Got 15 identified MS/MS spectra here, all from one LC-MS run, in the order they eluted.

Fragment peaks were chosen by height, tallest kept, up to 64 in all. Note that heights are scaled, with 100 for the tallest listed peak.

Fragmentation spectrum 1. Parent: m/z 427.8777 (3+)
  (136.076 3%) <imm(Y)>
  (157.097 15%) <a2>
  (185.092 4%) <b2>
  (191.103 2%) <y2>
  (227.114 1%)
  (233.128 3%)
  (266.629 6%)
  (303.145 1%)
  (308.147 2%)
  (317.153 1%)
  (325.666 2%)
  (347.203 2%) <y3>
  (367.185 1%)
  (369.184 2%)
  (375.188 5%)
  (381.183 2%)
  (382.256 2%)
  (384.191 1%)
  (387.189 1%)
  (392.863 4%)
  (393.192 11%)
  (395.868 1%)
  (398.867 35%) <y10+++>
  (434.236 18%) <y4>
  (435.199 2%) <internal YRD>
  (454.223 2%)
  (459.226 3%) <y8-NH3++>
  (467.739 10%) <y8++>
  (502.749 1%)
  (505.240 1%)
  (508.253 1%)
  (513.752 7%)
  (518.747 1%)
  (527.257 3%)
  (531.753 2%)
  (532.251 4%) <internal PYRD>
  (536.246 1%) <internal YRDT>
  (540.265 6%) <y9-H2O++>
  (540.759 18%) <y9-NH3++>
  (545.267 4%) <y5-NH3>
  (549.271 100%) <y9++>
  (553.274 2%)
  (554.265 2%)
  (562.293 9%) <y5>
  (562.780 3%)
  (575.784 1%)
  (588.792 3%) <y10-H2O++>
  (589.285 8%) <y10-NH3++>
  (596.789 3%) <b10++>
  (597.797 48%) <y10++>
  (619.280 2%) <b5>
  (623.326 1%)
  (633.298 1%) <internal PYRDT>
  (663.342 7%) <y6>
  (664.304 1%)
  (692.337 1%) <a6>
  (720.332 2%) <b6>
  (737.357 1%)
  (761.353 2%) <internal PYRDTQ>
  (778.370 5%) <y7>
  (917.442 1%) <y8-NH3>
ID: SPYRDTQSRTA, very high

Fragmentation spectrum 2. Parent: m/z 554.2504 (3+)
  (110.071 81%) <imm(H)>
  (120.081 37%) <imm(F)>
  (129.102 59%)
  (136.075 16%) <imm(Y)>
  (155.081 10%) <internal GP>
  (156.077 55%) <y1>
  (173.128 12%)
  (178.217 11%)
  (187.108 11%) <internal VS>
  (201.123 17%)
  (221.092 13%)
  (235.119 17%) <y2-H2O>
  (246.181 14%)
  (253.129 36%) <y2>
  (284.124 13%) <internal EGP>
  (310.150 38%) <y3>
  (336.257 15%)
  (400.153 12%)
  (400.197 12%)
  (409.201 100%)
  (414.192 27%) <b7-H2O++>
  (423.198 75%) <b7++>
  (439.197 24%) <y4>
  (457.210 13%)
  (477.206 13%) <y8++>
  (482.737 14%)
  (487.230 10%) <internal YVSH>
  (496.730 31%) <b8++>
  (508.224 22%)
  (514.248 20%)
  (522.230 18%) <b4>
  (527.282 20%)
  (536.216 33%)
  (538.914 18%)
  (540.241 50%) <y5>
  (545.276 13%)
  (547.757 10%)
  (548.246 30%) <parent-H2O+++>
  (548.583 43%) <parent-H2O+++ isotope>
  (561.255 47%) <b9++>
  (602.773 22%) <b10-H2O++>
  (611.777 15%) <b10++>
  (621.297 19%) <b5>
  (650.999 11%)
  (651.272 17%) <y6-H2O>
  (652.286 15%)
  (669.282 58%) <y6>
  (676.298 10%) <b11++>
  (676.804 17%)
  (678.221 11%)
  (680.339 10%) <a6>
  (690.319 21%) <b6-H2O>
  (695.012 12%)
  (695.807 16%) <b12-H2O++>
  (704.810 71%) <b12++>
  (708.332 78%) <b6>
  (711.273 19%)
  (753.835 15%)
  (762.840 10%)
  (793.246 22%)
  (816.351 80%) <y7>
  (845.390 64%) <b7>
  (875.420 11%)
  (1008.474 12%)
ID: SDRYVSHFETEGPH, very high

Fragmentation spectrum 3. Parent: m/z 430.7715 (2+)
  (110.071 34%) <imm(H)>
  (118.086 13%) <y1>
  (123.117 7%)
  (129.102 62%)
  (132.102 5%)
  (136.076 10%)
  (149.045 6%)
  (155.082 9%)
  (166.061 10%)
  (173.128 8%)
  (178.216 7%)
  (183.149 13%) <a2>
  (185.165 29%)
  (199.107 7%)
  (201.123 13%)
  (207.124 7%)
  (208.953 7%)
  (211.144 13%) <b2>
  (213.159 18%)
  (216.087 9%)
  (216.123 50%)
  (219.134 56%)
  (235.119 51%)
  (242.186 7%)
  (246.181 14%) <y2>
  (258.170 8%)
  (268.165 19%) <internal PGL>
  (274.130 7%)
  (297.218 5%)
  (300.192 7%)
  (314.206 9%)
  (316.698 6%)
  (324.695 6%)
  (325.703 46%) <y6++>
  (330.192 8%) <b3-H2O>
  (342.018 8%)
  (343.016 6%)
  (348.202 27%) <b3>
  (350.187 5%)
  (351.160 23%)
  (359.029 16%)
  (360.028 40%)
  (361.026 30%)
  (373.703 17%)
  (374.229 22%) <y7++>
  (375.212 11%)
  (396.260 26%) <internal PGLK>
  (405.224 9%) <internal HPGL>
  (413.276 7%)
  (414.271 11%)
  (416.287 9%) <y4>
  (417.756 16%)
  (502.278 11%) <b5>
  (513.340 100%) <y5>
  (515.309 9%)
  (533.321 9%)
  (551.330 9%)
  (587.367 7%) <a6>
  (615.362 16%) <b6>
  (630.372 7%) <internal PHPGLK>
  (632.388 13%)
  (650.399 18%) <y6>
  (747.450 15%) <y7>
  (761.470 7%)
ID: LPHPGLKV, very high

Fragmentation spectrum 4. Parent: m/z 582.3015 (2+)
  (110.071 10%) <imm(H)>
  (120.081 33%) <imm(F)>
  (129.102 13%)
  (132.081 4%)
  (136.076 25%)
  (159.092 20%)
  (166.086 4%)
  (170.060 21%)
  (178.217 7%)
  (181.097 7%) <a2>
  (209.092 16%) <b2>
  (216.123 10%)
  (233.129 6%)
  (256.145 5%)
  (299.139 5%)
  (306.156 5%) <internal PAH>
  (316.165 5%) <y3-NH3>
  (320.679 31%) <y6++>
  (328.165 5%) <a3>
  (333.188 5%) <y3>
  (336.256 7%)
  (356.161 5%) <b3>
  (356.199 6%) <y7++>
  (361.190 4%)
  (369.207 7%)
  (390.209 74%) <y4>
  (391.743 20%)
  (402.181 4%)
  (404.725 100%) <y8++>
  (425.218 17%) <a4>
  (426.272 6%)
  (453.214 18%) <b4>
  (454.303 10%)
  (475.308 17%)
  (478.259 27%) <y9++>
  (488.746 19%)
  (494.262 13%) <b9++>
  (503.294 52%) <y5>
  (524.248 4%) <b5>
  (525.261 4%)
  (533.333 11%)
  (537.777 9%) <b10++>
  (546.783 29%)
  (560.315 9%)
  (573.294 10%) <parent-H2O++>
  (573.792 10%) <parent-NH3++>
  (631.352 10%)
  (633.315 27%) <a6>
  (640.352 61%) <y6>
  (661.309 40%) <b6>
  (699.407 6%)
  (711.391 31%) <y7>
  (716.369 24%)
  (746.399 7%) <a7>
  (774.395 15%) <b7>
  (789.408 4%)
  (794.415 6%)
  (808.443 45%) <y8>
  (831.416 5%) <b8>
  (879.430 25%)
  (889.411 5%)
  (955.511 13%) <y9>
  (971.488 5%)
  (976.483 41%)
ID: (pyro)-QPFPAHIGRSA, very high

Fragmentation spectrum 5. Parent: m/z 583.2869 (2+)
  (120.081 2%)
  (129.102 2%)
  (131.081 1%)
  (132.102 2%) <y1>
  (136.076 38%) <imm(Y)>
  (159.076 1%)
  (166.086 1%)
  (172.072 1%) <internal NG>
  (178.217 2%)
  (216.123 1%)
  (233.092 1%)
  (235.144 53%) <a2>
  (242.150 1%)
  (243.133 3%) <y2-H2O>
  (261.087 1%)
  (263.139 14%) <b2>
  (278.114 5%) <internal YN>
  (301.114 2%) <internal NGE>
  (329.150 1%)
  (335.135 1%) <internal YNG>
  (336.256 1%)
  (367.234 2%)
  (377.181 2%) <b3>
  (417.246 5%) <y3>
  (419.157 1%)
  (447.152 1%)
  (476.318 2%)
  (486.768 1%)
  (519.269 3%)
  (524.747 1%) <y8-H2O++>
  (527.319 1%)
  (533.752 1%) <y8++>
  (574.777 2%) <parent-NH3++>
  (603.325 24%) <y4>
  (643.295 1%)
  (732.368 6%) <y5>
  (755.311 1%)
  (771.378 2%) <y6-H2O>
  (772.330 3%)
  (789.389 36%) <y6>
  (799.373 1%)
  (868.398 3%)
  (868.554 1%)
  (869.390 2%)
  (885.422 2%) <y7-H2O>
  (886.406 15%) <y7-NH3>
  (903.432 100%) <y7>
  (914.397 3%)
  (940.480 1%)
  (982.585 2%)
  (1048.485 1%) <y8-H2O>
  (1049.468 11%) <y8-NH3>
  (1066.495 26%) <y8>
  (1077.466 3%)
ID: VYNGEWREL, very high

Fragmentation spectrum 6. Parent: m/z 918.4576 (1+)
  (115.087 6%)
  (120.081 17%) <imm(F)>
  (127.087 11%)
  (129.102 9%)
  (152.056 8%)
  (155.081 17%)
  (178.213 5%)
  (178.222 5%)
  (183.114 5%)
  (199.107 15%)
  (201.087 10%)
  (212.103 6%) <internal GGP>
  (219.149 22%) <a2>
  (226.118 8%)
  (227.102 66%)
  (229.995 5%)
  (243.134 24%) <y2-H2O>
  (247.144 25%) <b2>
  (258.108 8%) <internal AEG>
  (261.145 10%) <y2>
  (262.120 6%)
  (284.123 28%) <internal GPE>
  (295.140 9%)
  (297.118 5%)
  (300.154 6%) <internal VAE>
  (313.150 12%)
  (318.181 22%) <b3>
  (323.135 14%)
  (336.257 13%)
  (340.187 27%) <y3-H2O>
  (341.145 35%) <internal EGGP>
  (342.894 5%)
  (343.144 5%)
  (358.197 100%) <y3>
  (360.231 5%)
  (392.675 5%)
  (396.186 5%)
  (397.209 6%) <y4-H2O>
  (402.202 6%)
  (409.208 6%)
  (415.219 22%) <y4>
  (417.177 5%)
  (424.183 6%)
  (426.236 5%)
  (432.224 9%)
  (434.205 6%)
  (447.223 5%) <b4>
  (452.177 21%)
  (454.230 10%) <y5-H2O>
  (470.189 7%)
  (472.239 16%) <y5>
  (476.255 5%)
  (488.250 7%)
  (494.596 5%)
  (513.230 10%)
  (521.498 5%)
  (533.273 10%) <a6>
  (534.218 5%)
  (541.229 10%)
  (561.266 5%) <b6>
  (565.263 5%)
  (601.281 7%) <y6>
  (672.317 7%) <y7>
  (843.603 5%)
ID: FVAEGGPEL, very high

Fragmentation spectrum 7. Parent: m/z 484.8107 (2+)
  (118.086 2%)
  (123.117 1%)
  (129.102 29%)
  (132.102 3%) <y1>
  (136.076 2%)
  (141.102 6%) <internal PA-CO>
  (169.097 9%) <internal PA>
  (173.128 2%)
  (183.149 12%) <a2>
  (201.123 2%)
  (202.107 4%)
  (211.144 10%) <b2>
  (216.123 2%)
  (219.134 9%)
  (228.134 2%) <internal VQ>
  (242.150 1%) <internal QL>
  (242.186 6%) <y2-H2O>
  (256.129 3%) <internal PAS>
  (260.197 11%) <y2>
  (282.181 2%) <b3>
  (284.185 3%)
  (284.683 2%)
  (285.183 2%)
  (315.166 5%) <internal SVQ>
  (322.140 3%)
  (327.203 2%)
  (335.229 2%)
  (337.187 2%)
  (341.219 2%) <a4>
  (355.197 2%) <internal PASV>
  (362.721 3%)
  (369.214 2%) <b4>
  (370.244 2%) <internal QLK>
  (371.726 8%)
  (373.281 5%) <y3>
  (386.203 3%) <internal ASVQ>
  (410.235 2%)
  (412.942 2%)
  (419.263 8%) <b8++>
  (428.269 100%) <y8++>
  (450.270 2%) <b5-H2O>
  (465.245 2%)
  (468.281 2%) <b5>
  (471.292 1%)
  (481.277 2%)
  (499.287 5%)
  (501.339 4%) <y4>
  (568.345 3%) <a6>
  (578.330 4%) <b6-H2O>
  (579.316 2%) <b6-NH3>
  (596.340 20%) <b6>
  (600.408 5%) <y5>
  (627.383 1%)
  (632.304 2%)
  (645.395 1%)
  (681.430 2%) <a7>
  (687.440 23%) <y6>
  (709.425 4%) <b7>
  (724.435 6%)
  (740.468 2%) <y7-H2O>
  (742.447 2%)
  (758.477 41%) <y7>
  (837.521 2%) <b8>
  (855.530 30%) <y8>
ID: LPASVQLKI, very high

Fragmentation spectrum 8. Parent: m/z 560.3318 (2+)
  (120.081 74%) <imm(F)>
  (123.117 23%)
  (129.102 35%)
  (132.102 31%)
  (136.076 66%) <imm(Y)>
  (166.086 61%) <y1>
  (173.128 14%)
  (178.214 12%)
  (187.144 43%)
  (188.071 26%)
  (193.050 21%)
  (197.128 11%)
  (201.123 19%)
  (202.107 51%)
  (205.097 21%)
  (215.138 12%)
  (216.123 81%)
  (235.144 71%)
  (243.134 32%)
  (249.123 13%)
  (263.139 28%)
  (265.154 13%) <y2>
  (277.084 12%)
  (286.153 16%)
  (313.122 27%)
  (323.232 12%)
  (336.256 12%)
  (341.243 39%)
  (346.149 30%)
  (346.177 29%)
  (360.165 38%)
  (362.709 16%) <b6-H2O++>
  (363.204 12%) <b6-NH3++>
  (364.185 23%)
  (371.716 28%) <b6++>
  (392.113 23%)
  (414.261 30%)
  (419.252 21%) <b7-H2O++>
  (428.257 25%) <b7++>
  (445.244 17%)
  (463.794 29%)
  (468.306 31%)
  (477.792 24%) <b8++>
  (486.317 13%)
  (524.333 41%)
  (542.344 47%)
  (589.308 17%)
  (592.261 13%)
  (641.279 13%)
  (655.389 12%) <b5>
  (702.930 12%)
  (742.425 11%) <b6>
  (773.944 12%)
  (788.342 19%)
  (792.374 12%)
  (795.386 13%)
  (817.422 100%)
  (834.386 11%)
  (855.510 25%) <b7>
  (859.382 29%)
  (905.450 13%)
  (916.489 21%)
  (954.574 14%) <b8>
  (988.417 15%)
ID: KYLLHSLVF, very high

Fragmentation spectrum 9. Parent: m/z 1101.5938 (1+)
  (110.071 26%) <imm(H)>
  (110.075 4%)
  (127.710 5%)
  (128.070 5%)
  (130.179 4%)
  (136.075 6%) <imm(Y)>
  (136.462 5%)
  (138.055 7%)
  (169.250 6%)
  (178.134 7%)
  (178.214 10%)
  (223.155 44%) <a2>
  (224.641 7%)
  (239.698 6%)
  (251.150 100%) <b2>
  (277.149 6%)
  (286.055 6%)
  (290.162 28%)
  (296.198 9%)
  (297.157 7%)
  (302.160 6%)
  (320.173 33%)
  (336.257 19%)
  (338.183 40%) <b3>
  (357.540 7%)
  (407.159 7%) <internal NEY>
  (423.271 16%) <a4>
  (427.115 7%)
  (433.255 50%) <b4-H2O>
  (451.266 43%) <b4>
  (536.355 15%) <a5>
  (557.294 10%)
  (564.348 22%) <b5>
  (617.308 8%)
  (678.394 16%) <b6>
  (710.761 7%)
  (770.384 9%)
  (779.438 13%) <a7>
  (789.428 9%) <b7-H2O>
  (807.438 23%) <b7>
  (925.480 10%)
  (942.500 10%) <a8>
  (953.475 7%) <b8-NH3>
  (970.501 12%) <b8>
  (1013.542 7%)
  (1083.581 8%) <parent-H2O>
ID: HLSIINEYL, very high

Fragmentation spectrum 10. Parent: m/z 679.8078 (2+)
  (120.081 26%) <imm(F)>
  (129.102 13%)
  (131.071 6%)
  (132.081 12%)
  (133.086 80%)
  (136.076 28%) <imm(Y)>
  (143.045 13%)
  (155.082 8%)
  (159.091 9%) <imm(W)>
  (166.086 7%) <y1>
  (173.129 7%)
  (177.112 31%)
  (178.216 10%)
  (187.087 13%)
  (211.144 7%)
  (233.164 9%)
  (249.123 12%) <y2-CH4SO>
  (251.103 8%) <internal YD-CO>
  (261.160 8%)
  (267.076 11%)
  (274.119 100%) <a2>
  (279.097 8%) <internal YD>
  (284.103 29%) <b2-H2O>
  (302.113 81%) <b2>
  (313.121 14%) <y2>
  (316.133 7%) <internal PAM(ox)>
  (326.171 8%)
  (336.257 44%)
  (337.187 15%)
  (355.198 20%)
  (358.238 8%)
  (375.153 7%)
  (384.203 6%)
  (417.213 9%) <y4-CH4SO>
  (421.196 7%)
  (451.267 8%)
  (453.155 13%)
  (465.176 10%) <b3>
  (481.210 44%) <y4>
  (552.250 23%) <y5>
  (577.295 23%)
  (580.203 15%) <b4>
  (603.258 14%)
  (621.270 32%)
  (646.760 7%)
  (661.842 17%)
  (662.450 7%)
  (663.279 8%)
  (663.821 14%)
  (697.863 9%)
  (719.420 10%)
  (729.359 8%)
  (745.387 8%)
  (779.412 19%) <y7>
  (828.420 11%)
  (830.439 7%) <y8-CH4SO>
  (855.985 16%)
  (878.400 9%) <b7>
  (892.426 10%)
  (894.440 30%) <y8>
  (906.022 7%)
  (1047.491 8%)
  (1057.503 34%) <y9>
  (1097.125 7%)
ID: DWYDVKAPAM(ox)F, very high

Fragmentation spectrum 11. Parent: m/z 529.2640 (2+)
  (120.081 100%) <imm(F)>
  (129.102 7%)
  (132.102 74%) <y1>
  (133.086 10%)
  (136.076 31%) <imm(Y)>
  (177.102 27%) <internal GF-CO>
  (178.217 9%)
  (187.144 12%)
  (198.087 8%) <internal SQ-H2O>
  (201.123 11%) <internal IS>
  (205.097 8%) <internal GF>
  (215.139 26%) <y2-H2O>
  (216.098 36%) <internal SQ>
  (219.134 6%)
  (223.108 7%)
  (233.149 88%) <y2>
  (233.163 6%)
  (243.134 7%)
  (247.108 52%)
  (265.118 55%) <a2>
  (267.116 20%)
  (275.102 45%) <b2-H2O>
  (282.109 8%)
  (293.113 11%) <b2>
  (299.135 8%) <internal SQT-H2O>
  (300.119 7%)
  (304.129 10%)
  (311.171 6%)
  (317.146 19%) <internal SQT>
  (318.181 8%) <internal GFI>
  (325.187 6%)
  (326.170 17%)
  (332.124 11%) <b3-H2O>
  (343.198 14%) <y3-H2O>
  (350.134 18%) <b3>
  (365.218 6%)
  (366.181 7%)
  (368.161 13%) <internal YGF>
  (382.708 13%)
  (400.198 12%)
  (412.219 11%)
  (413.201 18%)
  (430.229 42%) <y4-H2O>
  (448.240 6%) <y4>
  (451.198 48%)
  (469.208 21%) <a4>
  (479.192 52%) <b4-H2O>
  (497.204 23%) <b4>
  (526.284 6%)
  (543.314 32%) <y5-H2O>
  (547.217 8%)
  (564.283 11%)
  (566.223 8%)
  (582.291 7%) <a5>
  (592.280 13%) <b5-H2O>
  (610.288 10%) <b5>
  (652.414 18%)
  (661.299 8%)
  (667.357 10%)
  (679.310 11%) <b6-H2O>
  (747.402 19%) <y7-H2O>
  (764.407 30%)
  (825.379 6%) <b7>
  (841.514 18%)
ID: EYGFISQTL, very high

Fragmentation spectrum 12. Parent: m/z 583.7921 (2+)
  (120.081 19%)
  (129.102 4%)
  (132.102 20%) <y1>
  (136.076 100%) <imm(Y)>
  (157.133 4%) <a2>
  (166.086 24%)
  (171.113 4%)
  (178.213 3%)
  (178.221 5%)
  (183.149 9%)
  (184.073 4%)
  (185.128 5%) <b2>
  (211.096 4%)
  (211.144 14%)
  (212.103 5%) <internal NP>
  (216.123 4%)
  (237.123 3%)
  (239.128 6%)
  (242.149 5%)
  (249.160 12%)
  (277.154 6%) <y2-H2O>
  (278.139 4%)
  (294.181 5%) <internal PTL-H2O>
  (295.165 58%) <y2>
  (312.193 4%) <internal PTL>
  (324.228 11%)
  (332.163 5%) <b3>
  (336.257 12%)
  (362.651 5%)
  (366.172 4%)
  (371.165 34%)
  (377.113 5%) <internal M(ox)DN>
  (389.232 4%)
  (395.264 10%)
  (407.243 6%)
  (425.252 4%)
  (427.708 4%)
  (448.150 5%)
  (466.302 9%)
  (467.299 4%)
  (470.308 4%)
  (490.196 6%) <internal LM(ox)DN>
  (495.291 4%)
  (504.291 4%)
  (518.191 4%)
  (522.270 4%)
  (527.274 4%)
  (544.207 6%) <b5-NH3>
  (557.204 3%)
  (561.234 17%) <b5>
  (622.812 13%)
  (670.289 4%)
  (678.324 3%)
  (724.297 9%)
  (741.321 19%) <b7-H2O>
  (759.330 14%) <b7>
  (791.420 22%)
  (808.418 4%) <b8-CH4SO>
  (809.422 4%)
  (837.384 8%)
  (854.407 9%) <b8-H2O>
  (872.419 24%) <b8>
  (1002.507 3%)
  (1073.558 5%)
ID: ALM(ox)DNPTLYL, very high

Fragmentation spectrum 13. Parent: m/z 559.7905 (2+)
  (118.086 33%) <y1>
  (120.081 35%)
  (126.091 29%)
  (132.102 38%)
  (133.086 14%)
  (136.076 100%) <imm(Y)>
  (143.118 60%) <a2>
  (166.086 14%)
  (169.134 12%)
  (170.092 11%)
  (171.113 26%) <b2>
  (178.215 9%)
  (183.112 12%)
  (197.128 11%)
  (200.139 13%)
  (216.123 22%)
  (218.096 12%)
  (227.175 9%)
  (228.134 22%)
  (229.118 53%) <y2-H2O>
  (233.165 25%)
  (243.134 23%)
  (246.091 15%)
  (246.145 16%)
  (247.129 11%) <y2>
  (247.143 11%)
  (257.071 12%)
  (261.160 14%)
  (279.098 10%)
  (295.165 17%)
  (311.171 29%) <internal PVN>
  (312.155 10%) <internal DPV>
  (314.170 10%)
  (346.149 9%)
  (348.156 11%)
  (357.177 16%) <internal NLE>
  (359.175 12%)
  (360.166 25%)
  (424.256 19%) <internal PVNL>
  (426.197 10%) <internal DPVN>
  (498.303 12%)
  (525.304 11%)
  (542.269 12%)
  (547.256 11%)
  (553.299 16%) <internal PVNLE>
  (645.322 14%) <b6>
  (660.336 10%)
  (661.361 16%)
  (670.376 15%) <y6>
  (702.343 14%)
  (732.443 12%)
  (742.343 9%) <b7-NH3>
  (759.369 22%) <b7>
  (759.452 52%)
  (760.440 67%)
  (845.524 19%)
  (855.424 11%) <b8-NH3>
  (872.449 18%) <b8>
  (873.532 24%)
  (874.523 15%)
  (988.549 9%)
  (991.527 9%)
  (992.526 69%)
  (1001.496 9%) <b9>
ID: GLYDPVNLEV, very high

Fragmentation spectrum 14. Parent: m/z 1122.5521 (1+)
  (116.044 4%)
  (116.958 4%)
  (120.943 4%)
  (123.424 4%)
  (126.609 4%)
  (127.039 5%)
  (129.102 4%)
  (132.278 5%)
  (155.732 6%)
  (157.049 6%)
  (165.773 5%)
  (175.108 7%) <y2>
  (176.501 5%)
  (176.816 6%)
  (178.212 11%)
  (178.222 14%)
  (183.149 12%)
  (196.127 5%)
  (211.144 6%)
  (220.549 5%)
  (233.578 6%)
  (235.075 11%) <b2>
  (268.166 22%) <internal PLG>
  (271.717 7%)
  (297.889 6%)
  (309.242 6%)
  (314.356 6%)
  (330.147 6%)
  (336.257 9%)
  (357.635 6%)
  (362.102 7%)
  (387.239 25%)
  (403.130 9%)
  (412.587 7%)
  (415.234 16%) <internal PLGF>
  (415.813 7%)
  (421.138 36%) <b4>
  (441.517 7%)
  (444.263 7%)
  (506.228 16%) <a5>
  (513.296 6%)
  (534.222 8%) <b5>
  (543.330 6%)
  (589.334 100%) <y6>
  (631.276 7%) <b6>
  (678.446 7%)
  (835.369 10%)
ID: SM(ox)ADIPLGFGV, very high

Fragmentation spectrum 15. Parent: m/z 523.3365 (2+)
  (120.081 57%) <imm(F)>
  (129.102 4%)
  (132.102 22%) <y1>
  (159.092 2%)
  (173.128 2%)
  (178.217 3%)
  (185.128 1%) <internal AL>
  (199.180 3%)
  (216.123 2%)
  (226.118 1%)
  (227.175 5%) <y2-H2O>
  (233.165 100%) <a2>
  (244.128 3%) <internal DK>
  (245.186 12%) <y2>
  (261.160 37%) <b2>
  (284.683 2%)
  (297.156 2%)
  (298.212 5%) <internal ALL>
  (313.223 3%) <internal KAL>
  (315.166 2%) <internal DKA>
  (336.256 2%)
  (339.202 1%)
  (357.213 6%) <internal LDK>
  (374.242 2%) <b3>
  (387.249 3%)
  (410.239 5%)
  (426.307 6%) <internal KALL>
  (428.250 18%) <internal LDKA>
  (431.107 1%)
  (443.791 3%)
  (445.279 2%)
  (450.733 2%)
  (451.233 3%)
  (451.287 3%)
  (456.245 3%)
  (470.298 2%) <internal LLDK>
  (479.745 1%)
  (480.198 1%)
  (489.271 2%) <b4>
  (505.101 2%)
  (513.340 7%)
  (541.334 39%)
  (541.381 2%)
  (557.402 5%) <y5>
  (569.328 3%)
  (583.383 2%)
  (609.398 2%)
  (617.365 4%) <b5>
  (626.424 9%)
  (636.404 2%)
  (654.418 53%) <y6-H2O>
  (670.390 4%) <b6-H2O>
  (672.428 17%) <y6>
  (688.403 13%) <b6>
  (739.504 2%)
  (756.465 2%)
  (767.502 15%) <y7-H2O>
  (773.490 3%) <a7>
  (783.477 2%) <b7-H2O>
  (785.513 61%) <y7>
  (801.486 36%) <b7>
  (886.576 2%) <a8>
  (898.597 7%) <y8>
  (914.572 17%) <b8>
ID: FLLDKALLI, very high

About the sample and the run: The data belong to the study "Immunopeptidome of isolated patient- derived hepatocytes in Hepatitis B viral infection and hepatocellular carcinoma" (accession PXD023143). Source species: Homo sapiens. Sample conditions: extract: HLA-I bound peptides (immunoprecipitation). The peptides under study were measured in the absence of a protease digestion step. Instrument and fragmentation method: Orbitrap Fusion Lumos, HCD.